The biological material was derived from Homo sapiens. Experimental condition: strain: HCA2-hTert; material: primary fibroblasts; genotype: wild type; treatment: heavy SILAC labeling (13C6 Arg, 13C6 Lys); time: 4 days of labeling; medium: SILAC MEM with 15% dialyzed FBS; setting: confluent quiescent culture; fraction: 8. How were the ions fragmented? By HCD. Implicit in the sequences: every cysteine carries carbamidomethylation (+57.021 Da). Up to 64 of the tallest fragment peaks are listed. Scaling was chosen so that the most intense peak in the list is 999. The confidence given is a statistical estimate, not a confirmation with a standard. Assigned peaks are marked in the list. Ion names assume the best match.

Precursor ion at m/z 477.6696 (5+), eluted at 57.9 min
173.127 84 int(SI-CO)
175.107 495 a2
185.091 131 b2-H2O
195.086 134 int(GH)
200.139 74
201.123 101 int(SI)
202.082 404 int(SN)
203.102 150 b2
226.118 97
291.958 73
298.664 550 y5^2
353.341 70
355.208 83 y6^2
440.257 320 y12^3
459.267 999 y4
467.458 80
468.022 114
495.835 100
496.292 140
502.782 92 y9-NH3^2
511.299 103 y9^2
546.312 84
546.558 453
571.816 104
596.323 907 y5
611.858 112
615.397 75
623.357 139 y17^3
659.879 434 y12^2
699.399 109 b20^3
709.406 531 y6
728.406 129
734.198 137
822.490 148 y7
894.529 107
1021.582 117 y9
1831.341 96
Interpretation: TTSNLGHLNKPSIQALIHGLNR [0.90]
Calculated monoisotopic mass: 2383.3084 Da
Intensity explained: 75%
Cleavages seen: 9 of 21
Taxon: Homo sapiens
Precursor neutral mass: 2383.312 Da
Residues whose order the peaks leave open: S3-L5, G6-K10, P11-I13, Q14-A15, G19-L20, N21-R22